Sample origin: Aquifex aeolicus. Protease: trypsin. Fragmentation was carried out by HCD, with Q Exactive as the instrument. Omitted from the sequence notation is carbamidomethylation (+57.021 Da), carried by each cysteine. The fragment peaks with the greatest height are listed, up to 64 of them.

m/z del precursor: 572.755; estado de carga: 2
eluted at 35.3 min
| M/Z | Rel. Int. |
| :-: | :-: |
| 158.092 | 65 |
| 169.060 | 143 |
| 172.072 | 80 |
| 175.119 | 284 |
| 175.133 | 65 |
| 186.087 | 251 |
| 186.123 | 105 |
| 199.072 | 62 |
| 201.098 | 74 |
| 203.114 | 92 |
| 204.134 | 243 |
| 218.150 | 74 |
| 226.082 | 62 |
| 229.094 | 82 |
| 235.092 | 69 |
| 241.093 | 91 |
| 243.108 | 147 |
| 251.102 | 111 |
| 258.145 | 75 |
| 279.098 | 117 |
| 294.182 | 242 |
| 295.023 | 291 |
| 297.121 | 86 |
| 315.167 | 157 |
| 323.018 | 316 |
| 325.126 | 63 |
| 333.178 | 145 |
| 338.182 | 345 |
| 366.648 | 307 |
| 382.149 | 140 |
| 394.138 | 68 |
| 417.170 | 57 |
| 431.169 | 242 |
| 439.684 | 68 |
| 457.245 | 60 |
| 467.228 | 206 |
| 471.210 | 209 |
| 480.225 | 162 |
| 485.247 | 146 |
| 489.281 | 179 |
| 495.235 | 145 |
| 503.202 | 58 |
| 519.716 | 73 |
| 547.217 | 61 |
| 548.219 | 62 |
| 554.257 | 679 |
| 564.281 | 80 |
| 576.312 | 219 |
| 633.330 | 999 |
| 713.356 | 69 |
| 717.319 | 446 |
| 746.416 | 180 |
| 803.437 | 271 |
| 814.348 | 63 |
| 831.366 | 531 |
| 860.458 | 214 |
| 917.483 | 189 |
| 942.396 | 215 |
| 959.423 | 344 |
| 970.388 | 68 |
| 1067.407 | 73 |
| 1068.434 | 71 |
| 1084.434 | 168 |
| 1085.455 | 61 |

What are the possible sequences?
ANQNYSEYR (firm, 99%)

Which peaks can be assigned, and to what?
175.12 y1 | 338.18 y2 | 467.23 y3 | 554.26 y4 | 717.32 y5 | 831.37 y6 | 959.42 y7 | 186.09 b2 | 970.39 b8 | 814.35 y6-NH3 | 942.40 y7-NH3 | 471.21 y7-H2O++ | 169.06 b2-NH3 | 297.12 b3-NH3 | 158.09 a2

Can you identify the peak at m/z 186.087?
Peak m/z 186.087 -> b2: the first 2 residues (AN), charge 1+.

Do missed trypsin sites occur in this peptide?
None present.

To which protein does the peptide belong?
Superoxide dismutase [Fe] (sodB, O67470), residues 58 to 66.

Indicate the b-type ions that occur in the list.
b2 and b8.